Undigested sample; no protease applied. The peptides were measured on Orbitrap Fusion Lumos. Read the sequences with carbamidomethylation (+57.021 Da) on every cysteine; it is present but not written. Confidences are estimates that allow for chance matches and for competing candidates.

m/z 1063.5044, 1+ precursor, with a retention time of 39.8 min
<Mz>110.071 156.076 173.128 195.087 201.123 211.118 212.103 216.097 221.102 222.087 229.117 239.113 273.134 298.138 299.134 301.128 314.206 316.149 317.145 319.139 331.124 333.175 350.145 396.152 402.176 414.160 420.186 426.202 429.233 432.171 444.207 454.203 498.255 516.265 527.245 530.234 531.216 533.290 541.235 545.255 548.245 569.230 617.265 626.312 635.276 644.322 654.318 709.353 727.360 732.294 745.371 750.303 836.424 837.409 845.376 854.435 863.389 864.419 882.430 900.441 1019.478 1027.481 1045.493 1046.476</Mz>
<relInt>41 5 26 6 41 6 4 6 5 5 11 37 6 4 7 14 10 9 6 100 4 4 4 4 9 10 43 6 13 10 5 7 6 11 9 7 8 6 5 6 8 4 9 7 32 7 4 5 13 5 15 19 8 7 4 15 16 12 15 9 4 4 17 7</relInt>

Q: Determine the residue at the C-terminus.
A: Y (tyrosine).

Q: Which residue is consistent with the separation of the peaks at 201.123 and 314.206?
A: The spacing of 113.083 matches leucine or isoleucine (L/I), whose residue mass is 113.084.

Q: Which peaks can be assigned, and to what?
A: y2 319.14, y3 420.19, y4 548.25, y5 635.28, y6 750.30, y7 863.39, b2 201.12, b3 314.21, b4 429.23, b5 516.27, b6 644.32, b7 745.37, b8 882.43, y2-H2O 301.13, y3-H2O 402.18, y4-H2O 530.23, y4-NH3 531.22, y5-H2O 617.27, y6-H2O 732.29, y7-H2O 845.38, b5-H2O 498.26, b6-H2O 626.31, b7-H2O 727.36, b8-H2O 864.42, a2 173.13, a8 854.44, parent-H2O 1045.49, parent-NH3 1046.48, int(TH-CO) 211.12, int(SQ) 216.10, int(TH-H2O) 221.10, int(ID) 229.12, int(TH) 239.11, int(IDS-H2O) 298.14, int(SQT-H2O) 299.13, int(IDS) 316.15, int(SQT) 317.15, int(DSQ) 331.12, int(DSQT) 432.17, int(IDSQ) 444.21, int(SQTH) 454.20, Imm-H 110.07

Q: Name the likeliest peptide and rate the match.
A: TVIDSQTHY
Confidence: very high
Could also be: none in contention